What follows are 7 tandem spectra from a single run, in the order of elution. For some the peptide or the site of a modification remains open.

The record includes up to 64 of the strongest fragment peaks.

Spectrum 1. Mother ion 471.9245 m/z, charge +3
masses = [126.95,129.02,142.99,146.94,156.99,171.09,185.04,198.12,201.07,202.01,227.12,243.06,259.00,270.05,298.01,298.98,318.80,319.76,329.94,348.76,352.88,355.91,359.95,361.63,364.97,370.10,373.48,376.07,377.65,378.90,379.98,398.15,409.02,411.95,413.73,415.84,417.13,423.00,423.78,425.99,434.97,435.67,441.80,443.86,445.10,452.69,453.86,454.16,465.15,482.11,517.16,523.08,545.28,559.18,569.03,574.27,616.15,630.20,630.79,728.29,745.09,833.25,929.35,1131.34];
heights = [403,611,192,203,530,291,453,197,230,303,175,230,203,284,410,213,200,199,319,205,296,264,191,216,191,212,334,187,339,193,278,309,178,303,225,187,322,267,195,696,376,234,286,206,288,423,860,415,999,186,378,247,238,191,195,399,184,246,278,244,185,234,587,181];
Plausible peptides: {"GPINAKETDVIEK": 0.35}
Ion assignments: a2 (126.95); y1-H2O (129.02); y1 (146.94); y6++ (352.88); b7++ (355.91); y7++ (417.13); y9++ (517.16); y10++ (574.27); y11++ (630.79); y7 (833.25)

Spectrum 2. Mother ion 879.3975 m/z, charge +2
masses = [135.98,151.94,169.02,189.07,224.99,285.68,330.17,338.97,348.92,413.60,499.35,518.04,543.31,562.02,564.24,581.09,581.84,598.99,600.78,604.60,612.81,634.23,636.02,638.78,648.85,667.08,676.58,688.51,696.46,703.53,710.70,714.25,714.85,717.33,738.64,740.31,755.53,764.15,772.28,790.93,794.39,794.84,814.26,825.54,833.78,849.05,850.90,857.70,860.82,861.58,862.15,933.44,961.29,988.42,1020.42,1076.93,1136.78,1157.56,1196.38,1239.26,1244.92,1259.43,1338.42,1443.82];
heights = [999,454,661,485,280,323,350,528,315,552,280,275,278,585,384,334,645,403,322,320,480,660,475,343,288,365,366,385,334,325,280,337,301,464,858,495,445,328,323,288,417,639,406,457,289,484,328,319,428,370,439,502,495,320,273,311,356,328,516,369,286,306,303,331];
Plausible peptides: no reliable match

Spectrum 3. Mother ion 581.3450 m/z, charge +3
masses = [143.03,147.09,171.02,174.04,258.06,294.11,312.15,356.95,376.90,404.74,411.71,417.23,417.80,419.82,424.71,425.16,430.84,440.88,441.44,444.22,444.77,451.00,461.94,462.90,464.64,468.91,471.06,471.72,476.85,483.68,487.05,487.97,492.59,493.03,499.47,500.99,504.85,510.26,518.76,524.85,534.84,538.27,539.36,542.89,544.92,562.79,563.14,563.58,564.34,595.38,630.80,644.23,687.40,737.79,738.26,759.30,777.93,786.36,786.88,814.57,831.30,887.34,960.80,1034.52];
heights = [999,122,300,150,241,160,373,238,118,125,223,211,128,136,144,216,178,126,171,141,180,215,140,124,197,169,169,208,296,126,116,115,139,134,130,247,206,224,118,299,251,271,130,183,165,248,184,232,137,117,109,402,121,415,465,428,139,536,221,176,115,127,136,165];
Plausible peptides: no peptide assigned

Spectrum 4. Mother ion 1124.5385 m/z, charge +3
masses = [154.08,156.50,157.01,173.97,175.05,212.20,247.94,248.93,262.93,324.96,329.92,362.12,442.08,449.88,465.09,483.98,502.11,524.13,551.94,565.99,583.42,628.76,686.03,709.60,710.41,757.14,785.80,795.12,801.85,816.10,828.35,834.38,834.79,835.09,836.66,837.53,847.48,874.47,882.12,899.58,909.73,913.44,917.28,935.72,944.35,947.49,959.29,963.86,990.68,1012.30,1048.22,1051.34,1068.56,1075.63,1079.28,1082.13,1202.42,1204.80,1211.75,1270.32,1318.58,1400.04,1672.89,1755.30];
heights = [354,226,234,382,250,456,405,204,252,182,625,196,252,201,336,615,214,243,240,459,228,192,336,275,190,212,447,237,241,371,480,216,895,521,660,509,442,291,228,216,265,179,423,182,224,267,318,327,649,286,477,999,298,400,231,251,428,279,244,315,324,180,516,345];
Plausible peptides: {"FVDNYGSVTQTYPLNPNGSPDGITSVTTVDGR": 0.40}
Ion assignments: y6++ (324.96); b3 (362.12); y8 (834.79); y9 (935.72); y17 (1672.89)

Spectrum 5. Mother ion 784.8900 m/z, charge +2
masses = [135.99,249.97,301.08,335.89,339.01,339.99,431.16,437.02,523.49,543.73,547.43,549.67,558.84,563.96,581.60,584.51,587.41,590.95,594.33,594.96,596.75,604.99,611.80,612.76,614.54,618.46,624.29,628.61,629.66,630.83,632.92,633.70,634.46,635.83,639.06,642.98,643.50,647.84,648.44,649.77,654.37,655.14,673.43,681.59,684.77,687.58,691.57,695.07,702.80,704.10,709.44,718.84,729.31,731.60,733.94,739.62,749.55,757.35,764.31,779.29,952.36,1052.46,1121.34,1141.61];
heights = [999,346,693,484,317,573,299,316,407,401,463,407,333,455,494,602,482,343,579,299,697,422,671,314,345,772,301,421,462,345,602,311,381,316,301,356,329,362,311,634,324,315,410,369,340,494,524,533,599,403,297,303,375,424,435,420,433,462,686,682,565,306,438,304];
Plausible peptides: not identified

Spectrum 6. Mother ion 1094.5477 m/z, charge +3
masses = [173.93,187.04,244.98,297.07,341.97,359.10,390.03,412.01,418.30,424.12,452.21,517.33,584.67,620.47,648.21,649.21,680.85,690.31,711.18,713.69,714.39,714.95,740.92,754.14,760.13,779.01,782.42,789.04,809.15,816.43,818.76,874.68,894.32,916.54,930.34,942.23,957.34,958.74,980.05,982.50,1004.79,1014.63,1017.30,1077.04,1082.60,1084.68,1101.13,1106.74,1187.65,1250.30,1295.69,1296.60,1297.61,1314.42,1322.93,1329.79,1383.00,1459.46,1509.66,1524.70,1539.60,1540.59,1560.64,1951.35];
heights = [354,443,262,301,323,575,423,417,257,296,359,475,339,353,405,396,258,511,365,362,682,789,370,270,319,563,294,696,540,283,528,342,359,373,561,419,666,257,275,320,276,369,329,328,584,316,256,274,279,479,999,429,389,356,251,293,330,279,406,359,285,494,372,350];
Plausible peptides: {"AM(+15.99)QAVAEGRDPGDLTTIEDPGALEQLQAALKG": 0.90}
Error: -1.0 ppm
Ion assignments: b4 (418.30); b5 (517.33); b14++ (714.39); b9 (930.34); y9 (957.34); b22++ (1106.74); y13 (1295.69); y13 M+1 (1296.60); b13 (1314.42); y27++ (1383.00); y29-H2O++ (1459.46); y15 or b30++ (1539.60)

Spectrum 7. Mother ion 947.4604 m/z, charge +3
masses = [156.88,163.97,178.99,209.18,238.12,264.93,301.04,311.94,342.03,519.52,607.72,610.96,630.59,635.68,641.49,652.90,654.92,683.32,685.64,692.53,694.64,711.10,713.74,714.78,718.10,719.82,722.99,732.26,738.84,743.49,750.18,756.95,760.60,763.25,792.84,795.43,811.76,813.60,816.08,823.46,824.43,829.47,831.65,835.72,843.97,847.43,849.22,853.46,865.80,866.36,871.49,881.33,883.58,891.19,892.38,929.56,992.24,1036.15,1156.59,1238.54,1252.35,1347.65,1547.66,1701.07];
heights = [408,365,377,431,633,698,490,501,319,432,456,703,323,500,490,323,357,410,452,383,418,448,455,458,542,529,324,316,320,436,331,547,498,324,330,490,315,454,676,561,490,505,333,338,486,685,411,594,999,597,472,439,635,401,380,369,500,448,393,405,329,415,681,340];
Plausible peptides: unidentified

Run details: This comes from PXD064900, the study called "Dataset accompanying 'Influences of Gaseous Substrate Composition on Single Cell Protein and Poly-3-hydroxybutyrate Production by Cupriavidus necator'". In terms of species, the sample is from Cupriavidus necator H16. The proteins underwent trypsin digestion. The peptides were measured on Orbitrap Fusion Lumos. Low-resolution MS/MS; allow 0.5 m/z on fragment masses.